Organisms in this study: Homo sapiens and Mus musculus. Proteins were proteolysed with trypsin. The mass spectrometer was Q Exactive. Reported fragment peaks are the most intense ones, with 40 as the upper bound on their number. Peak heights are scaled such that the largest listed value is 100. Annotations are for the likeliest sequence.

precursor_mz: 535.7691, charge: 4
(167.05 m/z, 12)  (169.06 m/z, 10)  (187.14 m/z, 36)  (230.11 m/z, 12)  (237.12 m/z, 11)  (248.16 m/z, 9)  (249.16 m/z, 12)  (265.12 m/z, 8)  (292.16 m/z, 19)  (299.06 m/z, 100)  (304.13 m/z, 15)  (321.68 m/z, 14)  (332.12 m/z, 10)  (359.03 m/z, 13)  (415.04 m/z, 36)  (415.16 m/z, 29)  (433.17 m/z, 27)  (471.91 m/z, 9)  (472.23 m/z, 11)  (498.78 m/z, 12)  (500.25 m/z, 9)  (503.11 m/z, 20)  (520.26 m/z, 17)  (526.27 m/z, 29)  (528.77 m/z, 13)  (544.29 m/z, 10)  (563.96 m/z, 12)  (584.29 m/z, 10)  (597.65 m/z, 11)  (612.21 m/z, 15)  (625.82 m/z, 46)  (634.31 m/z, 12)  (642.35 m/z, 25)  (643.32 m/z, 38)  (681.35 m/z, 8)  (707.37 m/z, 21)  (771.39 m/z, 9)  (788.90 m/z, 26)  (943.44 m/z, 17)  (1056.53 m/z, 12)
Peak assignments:
248.16,y2
642.35,y5
321.68,y5^2
943.44,y8
472.23,y8^2
1056.53,y9
528.77,y9^2
643.32,y11^2
707.37,y12^2
471.91,y12^3
788.90,y13^2
526.27,y13^3
563.96,y14^3
597.65,y15^3
584.29,y10-NH3^2
634.31,y11-H2O^2
169.06,b2-H2O
332.12,b3-H2O
433.17,b4-H2O
230.11,internal TQ
237.12,internal YT-CO
265.12,internal YT
292.16,internal YK
Leading candidate: EGYTIYKTQLGEDHEKTK
Certainty: confident
Modifications: none
Intensity explained: 48%
Bonds covered: 9 of 17
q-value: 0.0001
Residues whose order the peaks leave open: E1-Y3, T8-Q9, G11-D13, H14-K16, T17-K18